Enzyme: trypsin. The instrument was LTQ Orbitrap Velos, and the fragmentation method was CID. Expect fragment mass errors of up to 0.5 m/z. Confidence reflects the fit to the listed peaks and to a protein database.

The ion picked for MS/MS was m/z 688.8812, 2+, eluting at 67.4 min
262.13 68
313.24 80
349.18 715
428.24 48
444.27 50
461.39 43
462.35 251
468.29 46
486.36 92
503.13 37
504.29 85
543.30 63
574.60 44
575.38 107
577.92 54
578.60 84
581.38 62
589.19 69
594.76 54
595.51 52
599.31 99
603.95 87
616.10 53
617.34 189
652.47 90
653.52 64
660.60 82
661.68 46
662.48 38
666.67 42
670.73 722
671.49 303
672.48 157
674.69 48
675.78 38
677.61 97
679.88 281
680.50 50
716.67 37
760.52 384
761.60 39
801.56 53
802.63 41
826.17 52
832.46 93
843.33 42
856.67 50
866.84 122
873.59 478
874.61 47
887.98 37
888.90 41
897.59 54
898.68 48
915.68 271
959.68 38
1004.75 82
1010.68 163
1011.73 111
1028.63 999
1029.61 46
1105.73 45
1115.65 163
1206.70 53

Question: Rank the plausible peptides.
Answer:
- AVTTMLANILSSR (prob. 99%)

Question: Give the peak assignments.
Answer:
262.13,y2
349.18,y3
444.27,y4-H2O
462.35,y4
486.36,b5-H2O
504.29,b5
575.38,y5
599.31,b6-H2O
603.95,y11 2+
617.34,b6
679.88,precursor-H2O 2+
760.52,y7
761.60,y7 isotope
873.59,y8
874.61,y8 isotope
897.59,b9-H2O
915.68,b9
1004.75,y9
1010.68,b10-H2O
1011.73,b10-H2O isotope
1028.63,b10
1029.61,b10 isotope
1105.73,y10
1115.65,b11
1206.70,y11

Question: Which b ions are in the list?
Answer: b5, b6, b9, b10 and b11.

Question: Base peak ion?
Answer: m/z 1028.63, ion b10, the first 10 residues (AVTTMLANIL), charge 1+.